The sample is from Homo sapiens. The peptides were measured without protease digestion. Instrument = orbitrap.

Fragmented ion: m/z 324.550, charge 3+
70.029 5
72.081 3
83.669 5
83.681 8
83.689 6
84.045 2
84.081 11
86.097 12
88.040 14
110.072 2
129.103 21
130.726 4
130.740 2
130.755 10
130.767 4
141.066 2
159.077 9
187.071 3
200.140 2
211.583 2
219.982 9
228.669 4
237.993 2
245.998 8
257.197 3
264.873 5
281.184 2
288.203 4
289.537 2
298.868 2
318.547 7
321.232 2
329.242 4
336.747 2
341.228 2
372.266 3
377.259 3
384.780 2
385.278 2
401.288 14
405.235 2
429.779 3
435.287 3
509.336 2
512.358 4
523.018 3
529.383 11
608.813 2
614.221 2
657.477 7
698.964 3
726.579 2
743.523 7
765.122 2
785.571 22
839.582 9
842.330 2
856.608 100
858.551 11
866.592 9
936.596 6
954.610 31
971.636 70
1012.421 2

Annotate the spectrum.
* 288.20 = y2 +RL
* 401.29 = y3 +L
* 529.38 = y4 +K
* 657.48 = y5 +K
* 329.24 = y5++
* 785.57 = y6 +K
* 856.61 = y7 +A
* 187.07 = b2 +DA
* 512.36 = y4-NH3
* 384.78 = y6-NH3++
* 839.58 = y7-NH3
* 88.04 = a1
* 159.08 = a2
* 318.55 = parent-H2O+++
* 971.64 = parent
* 200.14 = internal AK
* 257.20 = internal KK
* 84.08 = imm K-NH3
* 86.10 = imm L/I

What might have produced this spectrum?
{"DAKKKLRL": "secure, 99%"}

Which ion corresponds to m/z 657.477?
m/z 657.477 is labelled y5, which refers to the last 5 residues (KKLRL), charge 1+.

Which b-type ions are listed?
b2.